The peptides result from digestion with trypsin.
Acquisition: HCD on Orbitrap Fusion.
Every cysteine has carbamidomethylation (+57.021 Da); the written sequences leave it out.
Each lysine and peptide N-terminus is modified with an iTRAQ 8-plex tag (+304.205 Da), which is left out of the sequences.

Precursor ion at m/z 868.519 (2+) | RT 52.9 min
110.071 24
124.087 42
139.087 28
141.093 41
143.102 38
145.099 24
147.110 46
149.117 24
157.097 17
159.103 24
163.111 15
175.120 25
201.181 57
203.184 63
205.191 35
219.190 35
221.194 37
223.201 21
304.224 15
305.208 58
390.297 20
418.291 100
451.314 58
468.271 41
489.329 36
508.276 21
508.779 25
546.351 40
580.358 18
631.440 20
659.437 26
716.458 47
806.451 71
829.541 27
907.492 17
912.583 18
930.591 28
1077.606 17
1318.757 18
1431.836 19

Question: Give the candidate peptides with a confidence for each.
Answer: IAGLGLTPEEK
Match probability: 99%

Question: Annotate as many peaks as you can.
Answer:
451.314 → y(1)
580.358 → y(2)
806.451 → y(4)
907.492 → y(5)
1077.606 → y(7)
1318.757 → y(10)
418.291 → b(1)
489.329 → b(2)
546.351 → b(3)
659.437 → b(4)
716.458 → b(5)
829.541 → b(6)
930.591 → b(7)
912.583 → b(7)-H2O
390.297 → a(1)
631.440 → a(4)

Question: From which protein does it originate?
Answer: Apoptosis-inducing factor 1, mitochondrial (AIFM1, A0A0B8RTX7), residues 99 to 109.

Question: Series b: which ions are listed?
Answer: b1, b2, b3, b4, b5, b6 and b7.

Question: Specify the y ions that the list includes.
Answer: y1, y2, y4, y5, y7 and y10.